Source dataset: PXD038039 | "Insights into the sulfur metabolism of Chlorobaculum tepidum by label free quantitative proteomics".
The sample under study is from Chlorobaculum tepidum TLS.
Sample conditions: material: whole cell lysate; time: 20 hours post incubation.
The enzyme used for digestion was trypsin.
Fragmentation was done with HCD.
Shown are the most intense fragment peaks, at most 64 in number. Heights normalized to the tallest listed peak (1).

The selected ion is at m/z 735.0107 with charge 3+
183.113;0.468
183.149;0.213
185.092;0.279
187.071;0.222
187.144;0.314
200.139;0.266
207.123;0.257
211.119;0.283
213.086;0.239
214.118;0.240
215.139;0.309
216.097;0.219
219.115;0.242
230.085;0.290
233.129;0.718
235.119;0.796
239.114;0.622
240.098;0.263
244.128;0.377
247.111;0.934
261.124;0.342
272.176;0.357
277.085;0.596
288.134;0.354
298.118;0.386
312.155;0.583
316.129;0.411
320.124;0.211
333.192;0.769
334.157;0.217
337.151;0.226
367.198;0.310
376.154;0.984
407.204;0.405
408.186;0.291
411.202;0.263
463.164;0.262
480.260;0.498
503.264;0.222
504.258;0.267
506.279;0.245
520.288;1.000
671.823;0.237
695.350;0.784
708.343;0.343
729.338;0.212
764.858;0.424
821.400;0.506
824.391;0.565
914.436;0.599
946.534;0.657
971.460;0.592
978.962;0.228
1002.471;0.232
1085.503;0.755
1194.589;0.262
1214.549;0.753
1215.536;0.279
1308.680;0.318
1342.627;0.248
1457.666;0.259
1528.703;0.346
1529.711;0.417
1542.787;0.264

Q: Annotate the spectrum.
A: 333.192 y2 +WK, 480.260 y3 +F, 695.350 y5 +SQ, 824.391 y6 +E, 971.460 y7 +F, 1085.503 y8 +N, 1214.549 y9 +E, 671.823 y10²⁺ +K, 1457.666 y11 +D, 729.338 y11²⁺, 1528.703 y12 +A, 764.858 y12²⁺, 821.400 y13²⁺ +L, 914.436 y14²⁺ +W, 978.962 y15²⁺ +E, 247.111 b2 +VM(ox), 376.154 b3 +E, 183.113 b2-CH4SO, 312.155 b3-CH4SO, 1215.536 b10-NH3, 219.115 a2, 463.164 int. M(ox)EW, 1529.711 y12 13C

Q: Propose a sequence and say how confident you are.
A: VM(ox)EWLADKENFESQFWK
Certainty: almost certain
Also possible: n/a